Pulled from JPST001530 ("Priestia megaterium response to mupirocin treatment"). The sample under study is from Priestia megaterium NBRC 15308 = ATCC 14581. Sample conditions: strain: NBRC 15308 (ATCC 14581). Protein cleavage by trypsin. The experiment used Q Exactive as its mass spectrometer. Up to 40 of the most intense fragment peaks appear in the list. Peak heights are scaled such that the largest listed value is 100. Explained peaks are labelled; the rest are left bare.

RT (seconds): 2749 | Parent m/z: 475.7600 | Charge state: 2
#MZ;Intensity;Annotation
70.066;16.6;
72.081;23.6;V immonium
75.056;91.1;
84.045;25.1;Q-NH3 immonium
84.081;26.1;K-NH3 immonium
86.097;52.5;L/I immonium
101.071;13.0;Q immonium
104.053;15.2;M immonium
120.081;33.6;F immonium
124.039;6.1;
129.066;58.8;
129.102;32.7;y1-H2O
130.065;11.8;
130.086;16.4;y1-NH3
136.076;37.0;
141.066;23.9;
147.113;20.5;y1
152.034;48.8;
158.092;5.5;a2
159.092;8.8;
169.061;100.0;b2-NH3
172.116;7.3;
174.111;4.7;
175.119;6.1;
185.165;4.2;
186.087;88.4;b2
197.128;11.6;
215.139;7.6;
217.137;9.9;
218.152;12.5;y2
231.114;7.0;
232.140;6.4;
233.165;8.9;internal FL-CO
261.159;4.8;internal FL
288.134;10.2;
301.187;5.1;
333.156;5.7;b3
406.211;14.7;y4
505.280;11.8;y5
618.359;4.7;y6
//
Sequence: GQFLVGMAK (confidence 99%)
PTMs: none | Calculated mass: 949.5055 Da | Mass error: -0.1 ppm | Backbone bonds with an ion: 6 of 8 | Protein match: tRNA (guanine-N(7)-)-methyltransferase (trmB, A0A0B6AAD4) | Protein's organism: Priestia megaterium | Precursor neutral mass: 949.505 Da | Stretches of unproven order: G1-Q2, G6-M7